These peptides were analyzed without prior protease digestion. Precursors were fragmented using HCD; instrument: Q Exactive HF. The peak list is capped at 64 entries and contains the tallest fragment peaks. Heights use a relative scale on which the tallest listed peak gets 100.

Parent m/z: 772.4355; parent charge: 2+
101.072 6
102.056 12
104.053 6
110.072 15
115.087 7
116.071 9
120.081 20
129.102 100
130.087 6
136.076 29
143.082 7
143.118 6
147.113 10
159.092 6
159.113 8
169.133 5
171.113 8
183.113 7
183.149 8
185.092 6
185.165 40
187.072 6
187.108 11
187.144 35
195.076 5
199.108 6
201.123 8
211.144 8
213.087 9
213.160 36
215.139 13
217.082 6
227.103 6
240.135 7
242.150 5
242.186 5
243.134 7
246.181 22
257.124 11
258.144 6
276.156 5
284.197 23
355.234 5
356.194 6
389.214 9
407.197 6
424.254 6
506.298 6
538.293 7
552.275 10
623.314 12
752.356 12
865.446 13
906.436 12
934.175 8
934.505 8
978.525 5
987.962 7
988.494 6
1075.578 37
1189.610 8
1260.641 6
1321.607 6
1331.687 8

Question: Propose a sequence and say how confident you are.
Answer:
1) IVAANPLLEAYGNAK: 90%

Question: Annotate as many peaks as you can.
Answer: 102.056 = imm. E; 129.102 = y1-H2O; 130.087 = y1-NH3; 136.076 = imm. Y; 147.113 = y1; 185.165 = a2; 201.123 = y2-NH3; 213.160 = b2; 242.150 = int(VAA); 257.124 = int(AAN); 284.197 = b3; 355.234 = b4; 356.194 = int(VAAN); 389.214 = y4; 538.293 = y10^2; 552.275 = y5; 623.314 = y6; 752.356 = y7; 865.446 = y8; 978.525 = y9; 1075.578 = y10; 1189.610 = y11; 1260.641 = y12; 1331.687 = y13

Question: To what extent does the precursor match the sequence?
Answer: The deviation from the calculated m/z of 772.4276 is +10.3 ppm.

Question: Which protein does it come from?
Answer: Fast skeletal muscle myosin heavy chain isoform 2 (G0YU49), residues 222 to 236 (not unique: other genes encoding it, 4).